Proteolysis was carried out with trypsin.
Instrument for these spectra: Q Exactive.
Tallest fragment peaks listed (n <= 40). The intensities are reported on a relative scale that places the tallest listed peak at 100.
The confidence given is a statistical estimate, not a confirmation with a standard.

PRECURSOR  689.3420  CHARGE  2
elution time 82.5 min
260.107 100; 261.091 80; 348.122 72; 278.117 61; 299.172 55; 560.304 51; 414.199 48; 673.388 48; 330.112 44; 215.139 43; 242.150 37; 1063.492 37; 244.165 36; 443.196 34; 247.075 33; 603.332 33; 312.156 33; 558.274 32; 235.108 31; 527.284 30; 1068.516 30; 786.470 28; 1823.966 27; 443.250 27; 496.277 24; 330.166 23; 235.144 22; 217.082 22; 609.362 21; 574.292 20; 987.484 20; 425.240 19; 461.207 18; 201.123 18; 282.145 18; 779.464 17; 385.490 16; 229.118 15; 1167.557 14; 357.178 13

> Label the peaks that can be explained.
{"278.117": "y2 +QM", "247.075": "b2 +MD", "348.122": "b3 +T", "461.207": "b4 +L", "574.292": "b5 +L", "987.484": "b9", "260.107": "y2-H2O", "261.091": "y2-NH3", "330.112": "b3-H2O", "443.196": "b4-H2O", "299.172": "int IQG", "312.156": "int DTL-H2O", "330.166": "int DTL", "357.178": "int DIQ", "414.199": "int DIQG", "443.250": "int DTLL"}

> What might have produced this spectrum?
{"MDTLLDIQGLQM": "almost certain, 99%"}

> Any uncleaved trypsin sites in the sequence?
No, none.

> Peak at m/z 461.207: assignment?
The identity of the m/z 461.207 peak is b4: the first 4 residues (MDTL), charge 1+.

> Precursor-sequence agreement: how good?
Since the calculated m/z is 689.3413, the error works out to +1.1 ppm.

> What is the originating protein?
Component of SufBCD complex, ATP-binding component of ABC superfamily (sufC, A0A0B7GTI4, Treponema phagedenis), residues 1 to 12.